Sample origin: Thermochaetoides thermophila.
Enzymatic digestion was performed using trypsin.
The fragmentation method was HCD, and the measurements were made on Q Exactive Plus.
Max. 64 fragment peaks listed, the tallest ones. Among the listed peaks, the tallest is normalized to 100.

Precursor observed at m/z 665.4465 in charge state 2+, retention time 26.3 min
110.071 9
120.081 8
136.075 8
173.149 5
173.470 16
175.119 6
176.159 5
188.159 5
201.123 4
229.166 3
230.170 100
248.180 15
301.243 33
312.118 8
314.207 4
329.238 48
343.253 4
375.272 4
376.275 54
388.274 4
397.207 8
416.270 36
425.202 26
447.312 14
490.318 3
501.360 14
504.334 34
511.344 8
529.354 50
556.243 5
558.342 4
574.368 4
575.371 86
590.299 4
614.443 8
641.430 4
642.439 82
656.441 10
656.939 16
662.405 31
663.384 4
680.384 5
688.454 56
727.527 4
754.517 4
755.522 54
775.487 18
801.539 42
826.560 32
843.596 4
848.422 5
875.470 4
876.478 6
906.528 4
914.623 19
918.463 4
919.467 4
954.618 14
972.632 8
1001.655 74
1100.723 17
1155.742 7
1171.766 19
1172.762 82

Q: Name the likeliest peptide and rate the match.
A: (tmt)-VSLLIAQK(tmt), high

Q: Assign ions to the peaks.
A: 230.170 = tag ion; 575.371 = y_3; 642.439 = b_4; 1001.655 = y_7; 688.454 = y_4; 755.522 = b_5; 376.275 = y_1; 529.354 = b_3; 329.238 = b_1; 801.539 = y_5; 416.270 = b_2; 504.334 = y_2; 301.243 = a_1; 826.560 = b_6; 914.623 = y_6; 656.939 = parent-NH3 2+; 954.618 = b_7; 501.360 = a_3; 656.441 = parent-H2O 2+; 614.443 = a_4; 511.344 = b_3-H2O; 388.274 = a_2; 201.123 = SL internal; 727.527 = a_5; 558.342 = y_3-NH3; 314.207 = SLL internal

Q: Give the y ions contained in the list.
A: y1, y2, y3, y4, y5, y6 and y7.

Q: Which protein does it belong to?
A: Glycerol-3-phosphate O-acyltransferase-like protein (CTHT_0041240, G0SA73, Chaetomium thermophilum), residues 67 to 74.